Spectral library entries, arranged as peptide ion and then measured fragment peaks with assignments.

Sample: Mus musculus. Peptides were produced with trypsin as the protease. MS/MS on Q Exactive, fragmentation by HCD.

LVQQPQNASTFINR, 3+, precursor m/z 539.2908
[115.085,20]  [120.080,93](immonium F)  [129.065,21]  [129.102,62]  [130.086,25]  [136.075,52]
[146.091,19]  [147.112,35]  [159.090,15]  [173.127,16]  [175.118,75](y(1))  [185.164,86](a(2))
[186.122,16]  [187.143,16]  [197.127,21]  [201.122,34]  [213.159,38](b(2))  [215.138,24]
[226.117,38](int(QP))  [233.163,20](int(FI-CO))  [239.112,27]  [240.095,22]  [257.123,42](int(QQ))  [261.157,16](int(FI))
[289.160,19](y(2))  [340.159,43](int(PQN))  [341.217,24](b(3))  [391.159,18]  [402.245,56](y(3))  [411.196,19](int(PQNA))
[469.274,25](b(4))  [549.312,62](y(4))  [560.274,78]  [650.366,61]  [659.346,18]  [663.337,15]
[701.373,39]  [737.390,100](y(6))  [808.426,35](b(7))  [922.472,36](y(8))
How sure: very strong

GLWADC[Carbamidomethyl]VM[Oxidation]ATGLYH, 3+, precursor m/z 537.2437
[120.080,62]  [129.102,31]  [130.064,20]  [130.085,14]  [132.080,11]  [136.075,33](immonium Y)
[143.117,64](a(2))  [147.112,21]  [155.080,9]  [156.076,56](y(1))  [159.091,100](immonium W)  [170.059,12]
[171.112,14](b(2))  [173.128,27]  [175.118,24]  [189.086,20]  [197.128,20]  [199.180,10]
[201.122,19]  [217.081,28]  [230.128,10]  [239.120,11]  [276.063,13]  [299.061,10]
[300.061,12]  [319.139,26](y(2))  [402.245,11]  [433.212,13]  [473.280,13]  [489.242,16](y(4))
[515.330,13]  [586.366,14]  [590.284,14](y(5))  [628.410,21]  [661.331,23](y(6))  [743.439,37]
[744.360,10](y(7)-CH4SO)  [795.457,11]  [808.355,14](y(7))  [856.522,23]
How sure: very strong